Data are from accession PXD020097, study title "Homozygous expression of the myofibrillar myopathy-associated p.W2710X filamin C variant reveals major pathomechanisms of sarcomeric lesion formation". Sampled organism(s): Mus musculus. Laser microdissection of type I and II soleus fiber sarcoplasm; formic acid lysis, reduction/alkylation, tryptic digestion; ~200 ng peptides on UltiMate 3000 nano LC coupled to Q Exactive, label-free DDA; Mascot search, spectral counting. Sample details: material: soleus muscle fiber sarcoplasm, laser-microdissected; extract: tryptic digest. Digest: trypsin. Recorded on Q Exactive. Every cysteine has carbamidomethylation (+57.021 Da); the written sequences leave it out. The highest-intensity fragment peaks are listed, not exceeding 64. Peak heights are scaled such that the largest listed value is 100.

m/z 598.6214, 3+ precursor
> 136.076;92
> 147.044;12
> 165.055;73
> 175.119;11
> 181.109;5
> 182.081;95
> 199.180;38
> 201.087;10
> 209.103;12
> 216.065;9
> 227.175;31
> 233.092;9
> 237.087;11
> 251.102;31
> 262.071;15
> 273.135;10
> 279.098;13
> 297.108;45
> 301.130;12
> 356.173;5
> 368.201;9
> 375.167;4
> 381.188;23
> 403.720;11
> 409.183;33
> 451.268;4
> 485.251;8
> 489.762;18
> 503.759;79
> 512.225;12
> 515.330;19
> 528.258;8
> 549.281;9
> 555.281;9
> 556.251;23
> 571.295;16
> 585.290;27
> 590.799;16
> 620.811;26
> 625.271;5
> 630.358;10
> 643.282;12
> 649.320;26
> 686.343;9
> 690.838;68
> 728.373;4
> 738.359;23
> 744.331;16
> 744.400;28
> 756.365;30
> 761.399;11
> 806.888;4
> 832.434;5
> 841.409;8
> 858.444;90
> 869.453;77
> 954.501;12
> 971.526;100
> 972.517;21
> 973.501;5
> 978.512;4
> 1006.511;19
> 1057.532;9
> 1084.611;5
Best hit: AEAHFSLIHYAGTVDY - very strong, 99%
Formula: C83H116N20O25; Calculated monoisotopic mass: 1792.8420 Da; Explained intensity: 58%; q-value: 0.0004; Protein: Myosin-2 (Myh2, G3UW82); Protein positions: 576-591; Protein's organism: Mus musculus; Measured neutral mass: 1792.842 Da; Cleavage: one end was not made by the enzyme
Peak annotations: 136.076 -> Y immonium; 181.109 -> internal-AH-CO; 182.081 -> y1; 199.180 -> internal-LI-CO; 201.087 -> b2; 209.103 -> internal-AH; 227.175 -> internal-LI; 273.135 -> internal-HY-CO; 279.098 -> y2-H2O; 297.108 -> y2; 301.130 -> internal-HY; 356.173 -> internal-AHF; 381.188 -> a4; 409.183 -> b4; 451.268 -> internal-SLIH; 485.251 -> internal-HFSL; 503.759 -> b9²⁺; 528.258 -> a5; 556.251 -> b5; 585.290 -> b10²⁺; 620.811 -> b11²⁺; 643.282 -> b6; 649.320 -> b12²⁺; 690.838 -> b13-H2O²⁺; 728.373 -> a7; 738.359 -> b7-H2O; 756.365 -> b7; 806.888 -> b15²⁺; 869.453 -> b8; 978.512 -> a9; 1006.511 -> b9